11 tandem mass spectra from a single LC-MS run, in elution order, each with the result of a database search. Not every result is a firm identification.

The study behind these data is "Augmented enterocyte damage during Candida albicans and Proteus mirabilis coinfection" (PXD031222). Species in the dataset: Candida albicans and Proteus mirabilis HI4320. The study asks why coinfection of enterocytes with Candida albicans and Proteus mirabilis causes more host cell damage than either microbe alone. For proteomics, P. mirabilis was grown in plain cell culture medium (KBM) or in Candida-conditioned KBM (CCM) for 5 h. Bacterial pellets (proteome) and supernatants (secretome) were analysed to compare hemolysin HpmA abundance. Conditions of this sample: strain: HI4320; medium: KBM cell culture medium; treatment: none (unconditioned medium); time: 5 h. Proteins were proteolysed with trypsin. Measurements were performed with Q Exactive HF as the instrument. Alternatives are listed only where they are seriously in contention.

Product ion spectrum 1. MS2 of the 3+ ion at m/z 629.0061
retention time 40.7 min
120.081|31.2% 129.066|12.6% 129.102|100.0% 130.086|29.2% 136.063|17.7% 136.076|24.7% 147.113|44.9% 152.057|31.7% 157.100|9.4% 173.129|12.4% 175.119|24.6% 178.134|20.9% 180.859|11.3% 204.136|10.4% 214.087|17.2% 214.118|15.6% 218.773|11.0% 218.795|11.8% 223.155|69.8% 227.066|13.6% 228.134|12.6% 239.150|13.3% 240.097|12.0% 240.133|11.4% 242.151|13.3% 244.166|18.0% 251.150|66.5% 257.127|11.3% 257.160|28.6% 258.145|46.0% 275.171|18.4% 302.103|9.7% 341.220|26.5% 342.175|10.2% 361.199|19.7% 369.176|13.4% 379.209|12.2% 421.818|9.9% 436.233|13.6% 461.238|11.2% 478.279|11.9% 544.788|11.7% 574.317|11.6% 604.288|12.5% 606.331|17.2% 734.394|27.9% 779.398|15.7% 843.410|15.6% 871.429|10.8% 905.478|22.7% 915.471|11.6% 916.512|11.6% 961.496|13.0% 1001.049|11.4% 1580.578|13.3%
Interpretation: HLQVQQHVNVQLADQK
Posterior probability: 0.99
Theoretical neutral mass: 1883.9966 Da
Precursor error: -0.1 ppm
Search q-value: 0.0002
Species: Proteus mirabilis
Specificity: one end was not made by the enzyme
Ions assigned: 129.102 -> y1-H2O | 223.155 -> a2 | 251.150 -> b2 | 258.145 -> y2-NH3 | 147.113 -> y1 | 130.086 -> y1-NH3 | 257.160 -> y2-H2O | 734.394 -> b6 | 341.220 -> internal LQV | 361.199 -> b3-H2O | 275.171 -> y2 | 606.331 -> b5 | 436.233 -> b7²⁺ | 379.209 -> b3 | 478.279 -> b4 | 574.317 -> y5 | 461.238 -> y4 | 342.175 -> internal NVQ

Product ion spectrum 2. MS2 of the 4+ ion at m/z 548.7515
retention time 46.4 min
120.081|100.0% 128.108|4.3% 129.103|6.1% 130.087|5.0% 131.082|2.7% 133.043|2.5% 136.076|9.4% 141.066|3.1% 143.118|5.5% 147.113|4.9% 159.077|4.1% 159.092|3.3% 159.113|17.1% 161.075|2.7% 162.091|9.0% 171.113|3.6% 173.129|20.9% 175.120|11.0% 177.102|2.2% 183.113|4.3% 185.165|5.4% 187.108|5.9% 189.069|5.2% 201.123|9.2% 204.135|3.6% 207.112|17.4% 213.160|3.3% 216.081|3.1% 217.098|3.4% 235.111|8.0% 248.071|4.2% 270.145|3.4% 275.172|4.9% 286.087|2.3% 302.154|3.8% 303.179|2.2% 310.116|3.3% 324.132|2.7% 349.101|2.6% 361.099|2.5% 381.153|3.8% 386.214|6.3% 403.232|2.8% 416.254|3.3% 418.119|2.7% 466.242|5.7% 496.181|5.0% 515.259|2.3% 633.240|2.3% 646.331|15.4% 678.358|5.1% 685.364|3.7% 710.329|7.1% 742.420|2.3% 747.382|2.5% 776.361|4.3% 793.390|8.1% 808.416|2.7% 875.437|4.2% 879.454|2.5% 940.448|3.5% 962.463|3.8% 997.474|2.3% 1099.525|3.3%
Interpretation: FSVTVN[Deamidated]GHADHSGATPM[Oxidation]YQR
Posterior probability: 0.30
Ions assigned: 120.081 -> imm(F) | 207.112 -> a2 | 646.331 -> y5-CH4SO | 175.120 -> y1 | 136.076 -> imm(Y) | 235.111 -> b2 | 710.329 -> y5 | 466.242 -> y3 | 875.437 -> y8-CH4SO | 381.153 -> internal N[Deamidated]GHA | 217.098 -> b2-H2O | 270.145 -> internal ATP | 310.116 -> internal N[Deamidated]GH | 324.132 -> internal HAD | 747.382 -> y6-CH4SO | 303.179 -> y2

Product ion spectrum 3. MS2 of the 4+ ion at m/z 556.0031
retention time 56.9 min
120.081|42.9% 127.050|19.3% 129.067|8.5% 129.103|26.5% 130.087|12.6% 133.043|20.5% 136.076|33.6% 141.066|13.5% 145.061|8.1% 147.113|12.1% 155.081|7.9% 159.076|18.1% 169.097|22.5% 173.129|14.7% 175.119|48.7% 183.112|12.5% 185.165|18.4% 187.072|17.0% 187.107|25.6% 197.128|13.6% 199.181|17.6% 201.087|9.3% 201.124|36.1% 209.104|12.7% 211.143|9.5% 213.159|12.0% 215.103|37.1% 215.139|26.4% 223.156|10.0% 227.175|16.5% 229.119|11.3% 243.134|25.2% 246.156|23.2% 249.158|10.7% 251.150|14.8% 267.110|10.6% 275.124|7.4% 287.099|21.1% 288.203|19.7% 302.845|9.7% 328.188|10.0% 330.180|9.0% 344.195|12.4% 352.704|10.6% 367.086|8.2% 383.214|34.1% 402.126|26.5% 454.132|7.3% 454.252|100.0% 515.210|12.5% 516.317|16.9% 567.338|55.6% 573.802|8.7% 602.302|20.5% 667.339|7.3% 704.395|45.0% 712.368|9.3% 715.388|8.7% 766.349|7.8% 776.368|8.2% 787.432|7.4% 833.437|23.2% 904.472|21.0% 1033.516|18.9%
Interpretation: VDLN[Deamidated]GNDC[Carbamidomethyl]GELEAEHIAHAR
Posterior probability: 0.70
Other possibilities: VDLNGN[Deamidated]DC[Carbamidomethyl]GELEAEHIAHAR 0.20
Species: Proteus mirabilis
Ions assigned for the first candidate: 454.252 -> y4 | 567.338 -> y5 | 175.119 -> y1 | 704.395 -> y6 | 215.103 -> b2 | 383.214 -> y3 | 402.126 -> internal N[Deamidated]GND | 187.107 -> a2 | 246.156 -> y2 | 833.437 -> y7 | 287.099 -> internal N[Deamidated]GN | 904.472 -> y8 | 133.043 -> imm(C(cam)) | 1033.516 -> y9 | 352.704 -> y6²⁺ | 328.188 -> b3 | 573.802 -> y10²⁺

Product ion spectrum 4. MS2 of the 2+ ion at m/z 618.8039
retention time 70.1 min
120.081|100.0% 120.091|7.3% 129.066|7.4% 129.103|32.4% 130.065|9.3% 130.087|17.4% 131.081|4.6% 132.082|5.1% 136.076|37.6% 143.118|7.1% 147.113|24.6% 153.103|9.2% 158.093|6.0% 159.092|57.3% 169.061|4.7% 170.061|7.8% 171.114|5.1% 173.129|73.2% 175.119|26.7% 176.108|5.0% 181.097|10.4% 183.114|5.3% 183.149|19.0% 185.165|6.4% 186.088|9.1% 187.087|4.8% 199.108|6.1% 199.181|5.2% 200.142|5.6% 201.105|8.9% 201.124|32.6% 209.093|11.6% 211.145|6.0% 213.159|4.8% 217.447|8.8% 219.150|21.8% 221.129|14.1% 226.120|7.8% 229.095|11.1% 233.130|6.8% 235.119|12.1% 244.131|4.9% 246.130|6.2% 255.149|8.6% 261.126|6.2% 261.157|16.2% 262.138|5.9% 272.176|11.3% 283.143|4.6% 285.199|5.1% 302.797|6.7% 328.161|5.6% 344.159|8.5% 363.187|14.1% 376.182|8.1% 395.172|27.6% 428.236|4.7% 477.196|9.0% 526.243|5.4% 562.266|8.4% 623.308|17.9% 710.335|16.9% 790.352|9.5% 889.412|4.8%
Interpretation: SLFVNNWDNK
Posterior probability: 0.99
Theoretical neutral mass: 1235.5935 Da
Precursor error: -0.2 ppm
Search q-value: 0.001
Species: Proteus mirabilis
Specificity: one end was not made by the enzyme
Ions assigned: 120.081 -> imm(F) | 173.129 -> a2 | 159.092 -> imm(W) | 201.124 -> b2 | 129.103 -> y1-H2O | 147.113 -> y1 | 130.087 -> y1-NH3 | 261.157 -> y2 | 229.095 -> internal NN | 790.352 -> y6 | 562.266 -> y4 | 376.182 -> y3 | 328.161 -> internal VNN | 183.114 -> b2-H2O | 244.131 -> y2-NH3 | 889.412 -> y7

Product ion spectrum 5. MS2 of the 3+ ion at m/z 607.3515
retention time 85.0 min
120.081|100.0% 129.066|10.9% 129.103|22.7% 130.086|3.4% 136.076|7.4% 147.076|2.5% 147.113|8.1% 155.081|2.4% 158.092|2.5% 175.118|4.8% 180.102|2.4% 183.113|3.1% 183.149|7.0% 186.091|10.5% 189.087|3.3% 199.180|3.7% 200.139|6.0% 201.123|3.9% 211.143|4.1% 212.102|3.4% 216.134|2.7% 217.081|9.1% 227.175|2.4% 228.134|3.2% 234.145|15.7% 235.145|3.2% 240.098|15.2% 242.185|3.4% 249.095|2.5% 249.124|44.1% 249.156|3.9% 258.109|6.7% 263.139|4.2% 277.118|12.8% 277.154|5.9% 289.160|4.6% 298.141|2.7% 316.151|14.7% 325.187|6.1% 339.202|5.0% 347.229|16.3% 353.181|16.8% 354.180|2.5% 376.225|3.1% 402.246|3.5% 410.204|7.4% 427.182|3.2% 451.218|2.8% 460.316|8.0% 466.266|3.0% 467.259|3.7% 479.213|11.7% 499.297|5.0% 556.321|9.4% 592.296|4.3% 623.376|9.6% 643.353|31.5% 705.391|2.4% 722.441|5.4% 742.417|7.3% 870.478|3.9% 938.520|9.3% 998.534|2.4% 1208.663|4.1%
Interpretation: EQLLKPLQQVSGPLGGR
Posterior probability: 0.99
Theoretical neutral mass: 1819.0316 Da
Precursor error: +0.6 ppm
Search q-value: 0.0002
Ions assigned: 643.353 -> y7 | 353.181 -> b3-H2O | 240.098 -> b2-H2O | 556.321 -> y6 | 742.417 -> y8 | 258.109 -> b2 | 325.187 -> internal GPLG | 339.202 -> internal PLQ | 499.297 -> y5 | 175.118 -> y1 | 289.160 -> y3 | 1208.663 -> y12 | 870.478 -> y9 | 467.259 -> internal PLQQ | 402.246 -> y4 | 228.134 -> internal LGG | 466.266 -> b4-H2O | 158.092 -> y1-NH3 | 998.534 -> y10

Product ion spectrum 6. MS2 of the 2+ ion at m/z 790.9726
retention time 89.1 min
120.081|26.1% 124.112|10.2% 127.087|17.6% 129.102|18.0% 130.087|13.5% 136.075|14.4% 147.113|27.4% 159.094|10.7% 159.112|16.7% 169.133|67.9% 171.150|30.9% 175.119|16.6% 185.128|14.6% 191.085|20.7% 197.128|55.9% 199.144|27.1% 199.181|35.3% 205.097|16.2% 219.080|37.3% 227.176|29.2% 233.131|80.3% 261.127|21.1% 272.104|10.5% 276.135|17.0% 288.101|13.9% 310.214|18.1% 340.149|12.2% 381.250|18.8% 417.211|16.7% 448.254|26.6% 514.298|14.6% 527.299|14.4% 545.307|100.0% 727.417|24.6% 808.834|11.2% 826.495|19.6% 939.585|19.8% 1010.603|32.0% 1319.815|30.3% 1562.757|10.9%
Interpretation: M[Oxidation]IPVIALVGRPNVGK picked at isotope +1
Posterior probability: 0.99
Theoretical neutral mass: 1578.9280 Da
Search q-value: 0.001
Species: Proteus mirabilis
Ions assigned: 233.131 -> a2 | 197.128 -> b2-CH4SO | 1010.603 -> y10 | 1319.815 -> y13 | 147.113 -> y1 | 727.417 -> y7 | 261.127 -> b2 | 939.585 -> y9 | 826.495 -> y8 | 381.250 -> internal PVIA | 310.214 -> internal IPV | 129.102 -> y1-H2O | 514.298 -> y5 | 130.087 -> y1-NH3

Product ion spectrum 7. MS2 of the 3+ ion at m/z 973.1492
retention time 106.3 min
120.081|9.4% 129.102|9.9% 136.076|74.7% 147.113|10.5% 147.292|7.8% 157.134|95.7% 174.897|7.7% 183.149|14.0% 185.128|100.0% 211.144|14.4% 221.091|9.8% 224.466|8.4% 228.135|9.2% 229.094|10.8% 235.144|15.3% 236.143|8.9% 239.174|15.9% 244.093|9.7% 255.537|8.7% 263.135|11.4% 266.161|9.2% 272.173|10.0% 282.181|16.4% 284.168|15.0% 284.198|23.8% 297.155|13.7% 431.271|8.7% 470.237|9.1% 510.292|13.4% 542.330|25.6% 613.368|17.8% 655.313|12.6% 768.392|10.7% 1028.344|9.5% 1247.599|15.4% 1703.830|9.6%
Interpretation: AIVYGGNEEPIAIDLDHNEVINQEHK
Posterior probability: 0.90
Theoretical neutral mass: 2916.4254 Da
Precursor error: +0.1 ppm
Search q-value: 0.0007
Species: Proteus mirabilis
Specificity: one end was not made by the enzyme
Ions assigned: 185.128 -> b2 | 157.134 -> a2 | 136.076 -> imm(Y) | 284.198 -> b3 | 282.181 -> internal PIA | 1247.599 -> y10 | 284.168 -> y2 | 211.144 -> internal PI | 183.149 -> internal PI-CO | 510.292 -> internal PIAID | 655.313 -> y5 | 229.094 -> internal GGN | 768.392 -> y6 | 147.113 -> y1 | 129.102 -> y1-H2O | 221.091 -> internal YG | 244.093 -> internal NE | 1703.830 -> y14 | 266.161 -> y2-H2O | 228.135 -> internal IN

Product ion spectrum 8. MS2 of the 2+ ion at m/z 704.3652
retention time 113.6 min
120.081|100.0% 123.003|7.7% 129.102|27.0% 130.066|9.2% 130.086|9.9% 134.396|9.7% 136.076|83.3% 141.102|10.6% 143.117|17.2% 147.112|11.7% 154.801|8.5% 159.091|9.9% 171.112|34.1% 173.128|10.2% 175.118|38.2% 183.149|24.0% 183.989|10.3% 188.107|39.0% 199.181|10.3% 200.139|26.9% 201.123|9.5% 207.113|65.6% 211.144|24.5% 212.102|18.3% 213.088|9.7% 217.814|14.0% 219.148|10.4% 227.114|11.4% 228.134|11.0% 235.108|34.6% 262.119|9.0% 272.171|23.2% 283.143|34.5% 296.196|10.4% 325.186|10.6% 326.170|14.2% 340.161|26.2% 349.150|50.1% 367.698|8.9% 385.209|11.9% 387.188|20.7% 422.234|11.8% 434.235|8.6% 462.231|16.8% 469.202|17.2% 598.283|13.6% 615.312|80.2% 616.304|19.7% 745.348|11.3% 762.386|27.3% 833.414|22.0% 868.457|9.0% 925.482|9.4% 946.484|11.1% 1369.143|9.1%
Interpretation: SFNLIAFPNQEK
Posterior probability: 0.99
Theoretical neutral mass: 1406.7194 Da
Precursor error: -2.5 ppm
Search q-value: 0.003
Species: Proteus mirabilis
Specificity: one end was not made by the enzyme
Ions assigned: 120.081 -> imm(F) | 615.312 -> y5 | 207.113 -> a2 | 349.150 -> b3 | 235.108 -> b2 | 762.386 -> y6 | 129.102 -> y1-H2O | 340.161 -> internal PNQ | 833.414 -> y7 | 387.188 -> y3-NH3 | 469.202 -> internal PNQE | 462.231 -> b4 | 598.283 -> y5-NH3 | 147.112 -> y1 | 745.348 -> y6-NH3 | 946.484 -> y8 | 130.086 -> y1-NH3

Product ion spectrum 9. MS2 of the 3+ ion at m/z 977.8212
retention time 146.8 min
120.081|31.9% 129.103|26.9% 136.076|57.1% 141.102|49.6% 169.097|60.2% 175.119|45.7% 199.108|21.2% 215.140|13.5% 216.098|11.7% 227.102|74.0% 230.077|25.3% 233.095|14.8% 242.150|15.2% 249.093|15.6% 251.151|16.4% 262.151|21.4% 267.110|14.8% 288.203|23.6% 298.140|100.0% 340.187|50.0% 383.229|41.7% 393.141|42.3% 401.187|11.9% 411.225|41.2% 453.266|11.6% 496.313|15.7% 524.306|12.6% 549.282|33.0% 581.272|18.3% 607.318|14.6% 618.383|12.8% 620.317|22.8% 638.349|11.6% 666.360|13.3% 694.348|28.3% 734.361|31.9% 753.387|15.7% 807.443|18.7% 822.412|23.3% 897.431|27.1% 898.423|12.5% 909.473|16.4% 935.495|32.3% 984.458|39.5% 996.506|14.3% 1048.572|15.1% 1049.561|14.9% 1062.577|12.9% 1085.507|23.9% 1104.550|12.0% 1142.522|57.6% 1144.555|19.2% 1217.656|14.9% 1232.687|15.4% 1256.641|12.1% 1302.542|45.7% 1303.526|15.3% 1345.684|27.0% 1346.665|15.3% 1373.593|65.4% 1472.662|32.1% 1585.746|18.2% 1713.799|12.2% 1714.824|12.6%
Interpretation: APEILSQVEHIQIVAC[Carbamidomethyl]GTSYNAGMVSR picked at isotope +1
Posterior probability: 0.99
Theoretical neutral mass: 2929.4426 Da
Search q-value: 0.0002
Species: Proteus mirabilis
Ions assigned: 298.140 -> b3 | 227.102 -> internal PE | 1373.593 -> y13 | 169.097 -> b2 | 1142.522 -> y11 | 136.076 -> imm(Y) | 340.187 -> internal PEI | 141.102 -> a2 | 175.119 -> y1 | 1302.542 -> y12 | 383.229 -> a4 | 411.225 -> b4 | 984.458 -> y9 | 549.282 -> y5 | 1472.662 -> y14 | 734.361 -> y7 | 897.431 -> y8 | 1085.507 -> y10 | 620.317 -> y6 | 262.151 -> y2 | 199.108 -> internal PE-CO | 1585.746 -> y15 | 251.151 -> internal HI | 496.313 -> a5 | 242.150 -> internal IQ | 1217.656 -> b11 | 267.110 -> internal EH | 524.306 -> b5 | 1713.799 -> y16 | 216.098 -> internal SQ

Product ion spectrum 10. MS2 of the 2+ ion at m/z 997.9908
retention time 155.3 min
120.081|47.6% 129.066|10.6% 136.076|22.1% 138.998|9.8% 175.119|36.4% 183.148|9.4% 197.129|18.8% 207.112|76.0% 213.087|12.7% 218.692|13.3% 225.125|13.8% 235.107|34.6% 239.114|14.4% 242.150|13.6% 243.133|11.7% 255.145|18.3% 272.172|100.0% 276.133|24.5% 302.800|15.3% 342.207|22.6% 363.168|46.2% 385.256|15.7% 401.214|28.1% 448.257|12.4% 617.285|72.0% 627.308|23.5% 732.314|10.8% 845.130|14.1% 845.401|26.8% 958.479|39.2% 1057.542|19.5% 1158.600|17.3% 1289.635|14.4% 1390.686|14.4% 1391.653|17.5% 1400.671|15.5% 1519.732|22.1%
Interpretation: SFQLETMTVILDSEEPR
Posterior probability: 0.99
Theoretical neutral mass: 1993.9667 Da
Precursor error: +0.2 ppm
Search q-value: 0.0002
Species: Proteus mirabilis
Specificity: one end was not made by the enzyme
Ions assigned: 272.172 -> y2 | 207.112 -> a2 | 617.285 -> y5 | 120.081 -> imm(F) | 363.168 -> b3 | 958.479 -> y8 | 175.119 -> y1 | 235.107 -> b2 | 401.214 -> y3 | 845.401 -> y7 | 276.133 -> internal FQ | 1519.732 -> y13 | 1057.542 -> y9 | 255.145 -> y2-NH3 | 1158.600 -> y10 | 1289.635 -> y11 | 1390.686 -> y12 | 225.125 -> internal LE-H2O | 242.150 -> internal QL | 243.133 -> internal LE | 732.314 -> y6

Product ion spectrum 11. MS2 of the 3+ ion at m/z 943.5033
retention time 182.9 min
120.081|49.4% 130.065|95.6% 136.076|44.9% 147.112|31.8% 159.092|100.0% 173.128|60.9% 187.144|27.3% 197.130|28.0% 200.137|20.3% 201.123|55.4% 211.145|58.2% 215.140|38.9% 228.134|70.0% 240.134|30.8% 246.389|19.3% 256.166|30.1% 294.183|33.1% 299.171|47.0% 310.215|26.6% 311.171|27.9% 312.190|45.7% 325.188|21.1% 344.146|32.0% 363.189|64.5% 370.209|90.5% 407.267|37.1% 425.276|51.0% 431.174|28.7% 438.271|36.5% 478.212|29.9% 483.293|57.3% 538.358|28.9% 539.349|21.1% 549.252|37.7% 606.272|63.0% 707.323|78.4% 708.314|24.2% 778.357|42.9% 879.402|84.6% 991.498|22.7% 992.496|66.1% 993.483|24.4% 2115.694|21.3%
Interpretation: AAINLPLTLISLDDWSLITATGADSEK
Posterior probability: 0.90
Theoretical neutral mass: 2827.4855 Da
Precursor error: +0.9 ppm
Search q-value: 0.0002
Species: Proteus mirabilis
Specificity: one end was not made by the enzyme
Ions assigned: 159.092 -> imm(W) | 370.209 -> b4 | 879.402 -> y9 | 707.323 -> y7 | 228.134 -> internal IN | 992.496 -> y10 | 363.189 -> y3 | 606.272 -> y6 | 173.128 -> internal IS-CO | 211.145 -> internal LP | 483.293 -> b5 | 201.123 -> internal IS | 425.276 -> internal LPLT | 299.171 -> internal AIN | 312.190 -> internal PLT | 778.357 -> y8 | 215.140 -> internal LT | 549.252 -> y5 | 438.271 -> internal INLP | 294.183 -> internal PLT-H2O | 344.146 -> internal LDD | 147.112 -> y1 | 256.166 -> b3 | 478.212 -> y4 | 538.358 -> internal PLTLI | 431.174 -> internal SLDD | 197.130 -> internal LT-H2O | 187.144 -> internal LT-CO | 325.188 -> internal NLP